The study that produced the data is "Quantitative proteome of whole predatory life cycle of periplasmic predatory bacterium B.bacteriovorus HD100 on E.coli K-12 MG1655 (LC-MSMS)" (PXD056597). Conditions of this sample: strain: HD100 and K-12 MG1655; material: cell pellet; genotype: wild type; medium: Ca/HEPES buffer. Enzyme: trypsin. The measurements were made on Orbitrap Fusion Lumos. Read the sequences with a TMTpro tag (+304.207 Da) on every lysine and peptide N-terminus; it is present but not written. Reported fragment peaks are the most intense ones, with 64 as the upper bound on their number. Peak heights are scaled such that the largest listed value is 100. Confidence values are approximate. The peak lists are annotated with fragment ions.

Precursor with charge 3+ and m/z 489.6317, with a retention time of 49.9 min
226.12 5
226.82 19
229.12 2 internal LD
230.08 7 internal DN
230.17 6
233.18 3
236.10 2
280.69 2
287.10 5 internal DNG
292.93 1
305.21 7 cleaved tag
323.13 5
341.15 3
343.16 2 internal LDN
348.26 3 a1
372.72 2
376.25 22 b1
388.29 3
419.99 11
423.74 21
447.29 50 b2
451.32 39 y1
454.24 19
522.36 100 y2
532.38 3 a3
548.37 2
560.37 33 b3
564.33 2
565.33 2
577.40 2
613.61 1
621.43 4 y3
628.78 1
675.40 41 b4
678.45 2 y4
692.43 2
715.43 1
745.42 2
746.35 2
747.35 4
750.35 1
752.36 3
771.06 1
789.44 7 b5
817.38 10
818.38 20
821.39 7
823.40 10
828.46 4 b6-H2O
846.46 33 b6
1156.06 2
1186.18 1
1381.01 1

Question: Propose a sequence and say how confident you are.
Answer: AALDNGVAK - secure

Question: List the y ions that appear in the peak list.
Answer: y1, y2, y3 and y4.

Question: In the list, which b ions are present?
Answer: b1, b2, b3, b4, b5 and b6.